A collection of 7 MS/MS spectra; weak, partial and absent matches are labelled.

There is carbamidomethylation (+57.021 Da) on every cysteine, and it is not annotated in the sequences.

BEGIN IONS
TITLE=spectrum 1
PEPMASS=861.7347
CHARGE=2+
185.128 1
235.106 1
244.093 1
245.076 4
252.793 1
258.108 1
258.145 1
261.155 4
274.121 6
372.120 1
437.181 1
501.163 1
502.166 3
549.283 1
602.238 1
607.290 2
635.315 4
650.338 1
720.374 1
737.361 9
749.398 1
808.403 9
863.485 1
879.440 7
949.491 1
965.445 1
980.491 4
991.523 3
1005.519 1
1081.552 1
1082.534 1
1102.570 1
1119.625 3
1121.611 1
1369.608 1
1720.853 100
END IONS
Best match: no reliable match

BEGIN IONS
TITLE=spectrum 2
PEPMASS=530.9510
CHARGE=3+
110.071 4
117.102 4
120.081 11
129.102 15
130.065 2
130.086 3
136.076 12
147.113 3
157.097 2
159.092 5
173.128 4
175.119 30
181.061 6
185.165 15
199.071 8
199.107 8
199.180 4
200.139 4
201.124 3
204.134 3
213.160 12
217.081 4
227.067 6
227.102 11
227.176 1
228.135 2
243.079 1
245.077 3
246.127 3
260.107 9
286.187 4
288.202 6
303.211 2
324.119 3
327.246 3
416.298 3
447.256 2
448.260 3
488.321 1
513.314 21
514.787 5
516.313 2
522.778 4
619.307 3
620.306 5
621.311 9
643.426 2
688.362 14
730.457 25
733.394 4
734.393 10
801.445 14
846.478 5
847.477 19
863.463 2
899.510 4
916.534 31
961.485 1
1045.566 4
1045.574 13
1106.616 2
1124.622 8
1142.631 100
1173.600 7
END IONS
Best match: no reliable match

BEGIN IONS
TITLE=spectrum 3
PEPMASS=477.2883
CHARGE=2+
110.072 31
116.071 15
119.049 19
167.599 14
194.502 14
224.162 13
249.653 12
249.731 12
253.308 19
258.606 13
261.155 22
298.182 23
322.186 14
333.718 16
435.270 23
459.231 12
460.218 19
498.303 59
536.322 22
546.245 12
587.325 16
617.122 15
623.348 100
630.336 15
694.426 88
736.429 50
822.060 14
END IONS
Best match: unknown

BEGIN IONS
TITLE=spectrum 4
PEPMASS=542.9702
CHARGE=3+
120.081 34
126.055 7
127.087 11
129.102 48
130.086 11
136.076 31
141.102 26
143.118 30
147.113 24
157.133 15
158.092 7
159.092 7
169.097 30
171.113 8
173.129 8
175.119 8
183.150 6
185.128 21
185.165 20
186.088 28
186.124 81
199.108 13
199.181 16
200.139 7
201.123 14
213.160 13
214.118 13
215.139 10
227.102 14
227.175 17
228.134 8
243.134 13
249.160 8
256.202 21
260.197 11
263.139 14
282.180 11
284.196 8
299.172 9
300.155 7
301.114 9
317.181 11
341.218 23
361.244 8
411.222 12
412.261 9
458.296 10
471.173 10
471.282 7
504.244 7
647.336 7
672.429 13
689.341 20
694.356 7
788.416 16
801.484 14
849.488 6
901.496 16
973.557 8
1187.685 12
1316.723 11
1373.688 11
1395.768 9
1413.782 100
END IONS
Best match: no reliable match

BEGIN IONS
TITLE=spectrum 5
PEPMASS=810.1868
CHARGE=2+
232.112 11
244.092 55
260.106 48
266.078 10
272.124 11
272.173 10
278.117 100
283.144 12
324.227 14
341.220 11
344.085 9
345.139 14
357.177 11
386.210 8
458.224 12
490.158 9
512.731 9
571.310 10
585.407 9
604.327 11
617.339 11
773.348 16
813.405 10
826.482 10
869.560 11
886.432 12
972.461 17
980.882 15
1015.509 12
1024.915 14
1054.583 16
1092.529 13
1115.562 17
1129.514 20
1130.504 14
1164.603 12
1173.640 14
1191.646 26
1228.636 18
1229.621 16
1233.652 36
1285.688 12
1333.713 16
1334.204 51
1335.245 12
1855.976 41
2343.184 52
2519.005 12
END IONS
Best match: unassigned

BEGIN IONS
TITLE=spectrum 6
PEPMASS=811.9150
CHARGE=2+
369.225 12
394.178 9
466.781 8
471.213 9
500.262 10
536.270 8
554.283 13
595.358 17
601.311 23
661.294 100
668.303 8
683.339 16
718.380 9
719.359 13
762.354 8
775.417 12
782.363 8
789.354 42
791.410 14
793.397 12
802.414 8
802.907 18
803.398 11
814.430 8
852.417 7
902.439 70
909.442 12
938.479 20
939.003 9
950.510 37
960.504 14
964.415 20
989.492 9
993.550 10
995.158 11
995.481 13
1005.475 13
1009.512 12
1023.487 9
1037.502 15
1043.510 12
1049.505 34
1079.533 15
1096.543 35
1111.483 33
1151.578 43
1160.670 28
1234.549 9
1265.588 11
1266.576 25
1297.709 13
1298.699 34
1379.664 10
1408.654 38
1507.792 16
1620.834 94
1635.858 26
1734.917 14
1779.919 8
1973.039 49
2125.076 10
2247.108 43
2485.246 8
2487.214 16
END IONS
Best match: no confident match

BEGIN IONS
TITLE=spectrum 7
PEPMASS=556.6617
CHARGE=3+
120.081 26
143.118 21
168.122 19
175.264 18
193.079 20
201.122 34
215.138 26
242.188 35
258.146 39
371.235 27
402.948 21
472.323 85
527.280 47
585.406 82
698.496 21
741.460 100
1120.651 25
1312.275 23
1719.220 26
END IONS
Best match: none found

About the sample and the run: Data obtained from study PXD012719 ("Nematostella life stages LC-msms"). Organism(s): Nematostella vectensis. Proteins were proteolysed with trypsin. Instrument = Q Exactive. Where isotope peaks gave a fragment's charge, it was converted to its singly charged m/z.